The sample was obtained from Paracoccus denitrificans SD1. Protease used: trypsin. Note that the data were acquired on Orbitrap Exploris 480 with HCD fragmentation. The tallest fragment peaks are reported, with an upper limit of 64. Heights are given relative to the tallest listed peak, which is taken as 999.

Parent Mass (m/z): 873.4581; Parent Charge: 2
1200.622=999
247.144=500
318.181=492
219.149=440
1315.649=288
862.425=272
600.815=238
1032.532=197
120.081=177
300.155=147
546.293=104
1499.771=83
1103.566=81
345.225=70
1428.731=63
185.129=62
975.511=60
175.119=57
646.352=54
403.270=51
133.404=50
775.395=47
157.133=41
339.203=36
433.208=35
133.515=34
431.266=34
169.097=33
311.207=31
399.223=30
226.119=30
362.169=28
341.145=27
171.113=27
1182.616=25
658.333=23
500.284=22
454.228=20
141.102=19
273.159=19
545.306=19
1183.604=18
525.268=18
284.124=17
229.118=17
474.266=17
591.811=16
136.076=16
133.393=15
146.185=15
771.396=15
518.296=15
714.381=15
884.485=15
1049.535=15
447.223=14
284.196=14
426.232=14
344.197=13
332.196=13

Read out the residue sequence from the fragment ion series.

The precursor ion (m/z 873.4581, charge 2+) has a neutral mass of 1744.902 Da.

The y ions, taken from the C-terminus, build up from water plus a proton (19.018):
y1 175.119: +156.101 = R
y3 345.225: +170.106 = perhaps A + V, or G + L/I (order unknown)
y4 474.266: +129.041 = E
y5 545.306: +71.040 = A
y6 646.352: +101.046 = T
y7 775.395: +129.043 = E
y8 862.425: +87.030 = S
y9 975.511: +113.086 = L/I
y10 1032.532: +57.021 = G
y11 1103.566: +71.034 = A
y12 1200.622: +97.056 = P
y13 1315.649: +115.027 = D
y14 1428.731: +113.082 = L/I
y15 1499.771: +71.040 = A
How far from the last y ion to MH+? 246.14 = perhaps F + V (order unknown)

From a start of one proton (1.007), the b ions read from the N-terminal end:
b2 247.144: +246.137 = perhaps F + V (order unknown)
b3 318.181: +71.037 = A
b4 431.266: +113.085 = L/I
b5 546.293: +115.027 = D
b7 714.381: +168.088 = perhaps A + P (order unknown)
b8 771.396: +57.015 = G
b9 884.485: +113.089 = L/I

Reading, N- to C-terminus: (246.137 Da)ALDPAGLSETAE(170.106 Da)R (unresolved stretches are given as masses). L is written for L/I.

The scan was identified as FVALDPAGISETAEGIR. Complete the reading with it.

246.137 = FV (calculated 246.137)
170.106 = GI (calculated 170.106)
Its calculated mass is 1744.900 Da, and the precursor gives 1744.902.

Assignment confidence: 99%
What each peak is: [(1200.622, "y_12"), (247.144, "b_2"), (318.181, "b_3"), (219.149, "a_2"), (1315.649, "y_13"), (862.425, "y_8"), (600.815, "y_12++"), (1032.532, "y_10"), (120.081, "imm F"), (300.155, "int. ALD"), (546.293, "b_5"), (1499.771, "y_15"), (1103.566, "y_11"), (345.225, "y_3"), (1428.731, "y_14"), (185.129, "int. AL"), (975.511, "y_9"), (175.119, "y_1"), (646.352, "y_6"), (403.270, "a_4"), (775.395, "y_7"), (157.133, "int. AL-CO"), (339.203, "int. PAGI"), (431.266, "b_4"), (169.097, "int. PA"), (399.223, "int. VALD"), (226.119, "int. PAG"), (341.145, "int. DPAG"), (171.113, "int. VA"), (1182.616, "y_12-H2O"), (658.333, "y_13++"), (141.102, "int. PA-CO"), (545.306, "y_5"), (1183.604, "b_12-H2O"), (284.124, "int. DPA"), (229.118, "int. LD"), (474.266, "y_4"), (591.811, "y_12-H2O++"), (771.396, "b_8"), (518.296, "a_5"), (714.381, "b_7"), (884.485, "b_9"), (284.196, "int. VAL"), (426.232, "int. PAGIS")]